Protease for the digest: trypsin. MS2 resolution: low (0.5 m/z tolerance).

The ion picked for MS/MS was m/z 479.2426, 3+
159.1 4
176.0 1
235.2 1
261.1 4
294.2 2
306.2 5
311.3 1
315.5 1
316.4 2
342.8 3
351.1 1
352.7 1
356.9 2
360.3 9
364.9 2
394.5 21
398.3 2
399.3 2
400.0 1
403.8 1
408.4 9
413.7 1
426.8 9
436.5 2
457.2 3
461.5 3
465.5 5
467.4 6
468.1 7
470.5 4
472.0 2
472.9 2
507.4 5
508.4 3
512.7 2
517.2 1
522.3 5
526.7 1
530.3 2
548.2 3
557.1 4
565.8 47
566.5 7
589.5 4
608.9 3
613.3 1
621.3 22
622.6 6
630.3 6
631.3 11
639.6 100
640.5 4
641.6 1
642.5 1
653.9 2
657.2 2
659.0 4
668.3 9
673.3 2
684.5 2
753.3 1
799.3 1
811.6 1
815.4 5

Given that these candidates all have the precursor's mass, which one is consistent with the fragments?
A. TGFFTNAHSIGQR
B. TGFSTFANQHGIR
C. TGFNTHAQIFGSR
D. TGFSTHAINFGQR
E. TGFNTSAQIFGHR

Choose D, TGFSTHAINFGQR. The matched b and y ions number 8 for A, 10 for B, 8 for C, 16 for D and 8 for E.

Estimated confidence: 99%
Ions assigned:
159.1 b2
306.2 b3
360.3 y3
394.5 y7-H2O^2
408.4 b8^2
426.8 y11^3
507.4 y4
522.3 y9^2
565.8 y10^2
621.3 y5
631.3 b6
639.6 y11^2
668.3 y12^2
815.4 b8